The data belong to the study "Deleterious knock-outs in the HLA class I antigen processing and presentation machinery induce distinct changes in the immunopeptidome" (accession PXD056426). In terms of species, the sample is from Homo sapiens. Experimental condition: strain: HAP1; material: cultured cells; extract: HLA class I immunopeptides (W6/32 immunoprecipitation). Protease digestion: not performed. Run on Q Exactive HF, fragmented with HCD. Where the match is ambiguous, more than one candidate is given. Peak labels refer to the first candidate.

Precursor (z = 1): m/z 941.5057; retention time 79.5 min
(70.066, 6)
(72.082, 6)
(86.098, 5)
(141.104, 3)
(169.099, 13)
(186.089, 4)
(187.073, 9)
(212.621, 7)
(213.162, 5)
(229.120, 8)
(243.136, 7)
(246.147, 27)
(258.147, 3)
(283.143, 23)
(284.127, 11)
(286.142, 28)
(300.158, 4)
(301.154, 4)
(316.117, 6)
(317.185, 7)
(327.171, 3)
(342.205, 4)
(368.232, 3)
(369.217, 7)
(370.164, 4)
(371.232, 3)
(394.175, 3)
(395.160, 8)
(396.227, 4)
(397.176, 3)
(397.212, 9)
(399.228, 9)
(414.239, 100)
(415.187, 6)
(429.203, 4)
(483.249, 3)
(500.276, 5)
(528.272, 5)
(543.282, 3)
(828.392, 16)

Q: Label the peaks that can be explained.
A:
- y2, 246.147
- y3, 317.185
- y4, 414.239
- y5, 543.282
- b2, 187.073
- b3, 286.142
- b4, 399.228
- b5, 528.272
- y4-18, 396.227
- y4-17, 397.212
- a3, 258.147
- a4, 371.232
- a5, 500.276
- int. PA-28, 141.104
- int. PA, 169.099
- int. AN, 186.089
- int. VL, 213.162
- int. EV, 229.120
- int. LE, 243.136
- int. PAN, 283.143
- int. EVL, 342.205
- Imm-P, 70.066
- Imm-V, 72.082
- Imm-L/I, 86.098

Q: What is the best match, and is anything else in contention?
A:
1. GEVLEPANL | 0.99

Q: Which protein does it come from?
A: V-type proton ATPase subunit D (ATP6V1D, Q9Y5K8), residues 227 to 235.

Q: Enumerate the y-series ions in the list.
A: y2, y3, y4 and y5.

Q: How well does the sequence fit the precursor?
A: The mass error is +12.6 ppm, as the calculated m/z is 941.4938.